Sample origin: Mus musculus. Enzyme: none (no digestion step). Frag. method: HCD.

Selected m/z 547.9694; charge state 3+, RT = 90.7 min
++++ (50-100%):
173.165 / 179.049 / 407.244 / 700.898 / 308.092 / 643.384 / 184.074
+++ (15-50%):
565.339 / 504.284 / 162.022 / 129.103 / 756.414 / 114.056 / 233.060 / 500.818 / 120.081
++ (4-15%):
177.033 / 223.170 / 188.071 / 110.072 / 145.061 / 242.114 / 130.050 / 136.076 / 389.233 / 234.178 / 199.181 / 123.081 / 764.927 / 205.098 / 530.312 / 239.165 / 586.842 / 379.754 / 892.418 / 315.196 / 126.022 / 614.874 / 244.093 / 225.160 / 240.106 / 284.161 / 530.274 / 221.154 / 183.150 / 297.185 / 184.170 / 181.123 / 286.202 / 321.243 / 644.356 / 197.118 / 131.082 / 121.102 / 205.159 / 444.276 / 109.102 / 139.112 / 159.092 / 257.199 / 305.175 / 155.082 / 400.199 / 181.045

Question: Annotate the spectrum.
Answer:
379.754	y6++
444.276	y7++
500.818	y8++
565.339	y9++
614.874	y10++
643.384	y11++
700.898	y12++
764.927	y13++
114.056	b1
242.114	b2
756.414	y13-NH3++

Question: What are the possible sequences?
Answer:
  [+42.0106]-AQDGVELEKSVRRL [99%]

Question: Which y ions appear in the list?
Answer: y6, y7, y8, y9, y10, y11, y12 and y13.

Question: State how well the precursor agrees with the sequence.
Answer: Since the calculated m/z is 547.9688, the error works out to +1.1 ppm.

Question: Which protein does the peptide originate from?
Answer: Shiftless antiviral inhibitor of ribosomal frameshifting protein homolog (Shfl, Q8CAK3), residues 2 to 15.

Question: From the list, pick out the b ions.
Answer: b1 and b2.